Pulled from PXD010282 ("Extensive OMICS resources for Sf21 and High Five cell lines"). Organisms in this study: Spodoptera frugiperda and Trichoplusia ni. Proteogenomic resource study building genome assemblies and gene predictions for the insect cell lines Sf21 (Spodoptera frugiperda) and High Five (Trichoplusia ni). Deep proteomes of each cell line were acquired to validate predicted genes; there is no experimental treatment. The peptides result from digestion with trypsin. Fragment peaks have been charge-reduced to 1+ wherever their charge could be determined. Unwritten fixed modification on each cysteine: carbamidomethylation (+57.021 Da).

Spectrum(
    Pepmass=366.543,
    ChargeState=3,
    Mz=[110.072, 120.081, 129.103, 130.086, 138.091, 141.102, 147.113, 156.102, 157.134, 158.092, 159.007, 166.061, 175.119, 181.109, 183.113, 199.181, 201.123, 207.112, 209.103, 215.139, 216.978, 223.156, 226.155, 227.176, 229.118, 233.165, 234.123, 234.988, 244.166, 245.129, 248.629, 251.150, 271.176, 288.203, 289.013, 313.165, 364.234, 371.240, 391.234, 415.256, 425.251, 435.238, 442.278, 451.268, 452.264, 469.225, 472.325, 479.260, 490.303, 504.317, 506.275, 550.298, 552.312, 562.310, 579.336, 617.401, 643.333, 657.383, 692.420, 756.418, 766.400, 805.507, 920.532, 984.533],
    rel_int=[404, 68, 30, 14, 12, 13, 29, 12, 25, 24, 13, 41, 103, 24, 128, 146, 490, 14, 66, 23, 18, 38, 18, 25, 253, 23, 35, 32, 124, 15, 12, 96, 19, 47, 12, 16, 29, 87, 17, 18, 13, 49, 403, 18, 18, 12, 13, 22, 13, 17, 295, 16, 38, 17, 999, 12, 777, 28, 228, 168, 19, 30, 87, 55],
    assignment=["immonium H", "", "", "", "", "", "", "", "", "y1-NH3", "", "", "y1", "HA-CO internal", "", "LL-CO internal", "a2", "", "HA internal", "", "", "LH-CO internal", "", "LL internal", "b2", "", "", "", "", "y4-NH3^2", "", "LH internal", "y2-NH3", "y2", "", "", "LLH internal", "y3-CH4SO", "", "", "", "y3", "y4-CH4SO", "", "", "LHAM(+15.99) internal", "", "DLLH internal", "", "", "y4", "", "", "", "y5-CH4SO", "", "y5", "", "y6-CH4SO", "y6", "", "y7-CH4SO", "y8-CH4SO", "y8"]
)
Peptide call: LDLLHAM(+15.99)LR
Conf.: 99%
Modified residues: oxidation on M7; Molecular formula: C48H84N14O13S; Matched intensity: 84%; Backbone bonds with an ion: 8 of 8; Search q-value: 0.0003; Protein's organism: Spodoptera frugiperda; Residues whose order the peaks leave open: none